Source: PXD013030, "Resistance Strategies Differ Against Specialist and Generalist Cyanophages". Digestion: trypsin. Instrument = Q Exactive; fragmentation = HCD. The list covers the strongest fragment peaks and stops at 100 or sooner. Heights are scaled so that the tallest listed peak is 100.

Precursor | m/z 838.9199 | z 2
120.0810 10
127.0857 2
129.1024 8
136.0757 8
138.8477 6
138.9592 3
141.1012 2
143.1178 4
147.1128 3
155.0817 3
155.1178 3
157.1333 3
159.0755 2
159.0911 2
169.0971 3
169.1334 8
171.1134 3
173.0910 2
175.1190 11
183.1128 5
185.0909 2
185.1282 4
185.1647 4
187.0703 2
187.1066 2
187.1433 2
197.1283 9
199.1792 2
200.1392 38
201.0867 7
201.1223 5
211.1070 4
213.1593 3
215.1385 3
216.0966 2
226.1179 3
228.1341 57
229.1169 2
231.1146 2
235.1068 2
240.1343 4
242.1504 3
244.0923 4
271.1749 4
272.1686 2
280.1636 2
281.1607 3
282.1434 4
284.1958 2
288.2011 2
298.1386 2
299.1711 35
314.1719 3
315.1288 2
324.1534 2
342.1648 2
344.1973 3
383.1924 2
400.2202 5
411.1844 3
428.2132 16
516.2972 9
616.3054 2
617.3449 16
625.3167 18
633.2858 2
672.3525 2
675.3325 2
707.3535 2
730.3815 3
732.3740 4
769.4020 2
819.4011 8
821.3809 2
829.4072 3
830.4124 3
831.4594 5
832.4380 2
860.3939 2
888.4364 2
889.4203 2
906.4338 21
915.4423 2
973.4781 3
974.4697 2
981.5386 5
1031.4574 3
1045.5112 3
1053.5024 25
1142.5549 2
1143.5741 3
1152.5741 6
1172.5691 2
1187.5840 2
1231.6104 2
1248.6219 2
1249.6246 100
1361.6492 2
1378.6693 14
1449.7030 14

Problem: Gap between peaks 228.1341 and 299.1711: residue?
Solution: The residue matching the gap of 71.0370 is alanine (A), residue mass 71.0371.

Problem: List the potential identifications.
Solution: NLAEPVFSSDTPMIR (near certain)

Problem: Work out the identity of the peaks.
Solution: immonium F 120.0810, int(LA-CO) 157.1333, int(PV-CO) 169.1334, int(AE-CO) 173.0910, y1+ 175.1190, int(LA) 185.1282, int(PV) 197.1283, a2+ 200.1392, int(AE) 201.0867, b2-NH3+ 211.1070, b2+ 228.1341, int(FS) 235.1068, a3+ 271.1749, b3-H2O+ 281.1607, b3-NH3+ 282.1434, y2+ 288.2011, int(AEP) 298.1386, b3+ 299.1711, int(LAE) 314.1719, int(PVF) 344.1973, a4+ 400.2202, b4-NH3+ 411.1844, b4+ 428.2132, y4+ 516.2972, y11-H2O++ 616.3054, y5+ 617.3449, y11++ 625.3167, int(PVFSSD) 633.2858, y6+ 732.3740, y7+ 819.4011, parent-NH3++ 830.4124, y8+ 906.4338, y9+ 1053.5024, y10+ 1152.5741, y11-H2O+ 1231.6104, y11+ 1249.6246, y12-NH3+ 1361.6492, y12+ 1378.6693, y13+ 1449.7030

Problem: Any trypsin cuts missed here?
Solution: No, none.

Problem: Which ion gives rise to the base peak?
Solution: m/z 1249.6246 is assigned as y11+, that is, the last 11 residues (PVFSSDTPMIR), charge 1+.

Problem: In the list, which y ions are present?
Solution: y1, y2, y4, y5, y6, y7, y8, y9, y10, y11, y12 and y13.

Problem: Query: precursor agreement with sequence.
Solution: The calculated m/z comes out at 838.9193, for an error of +0.8 ppm.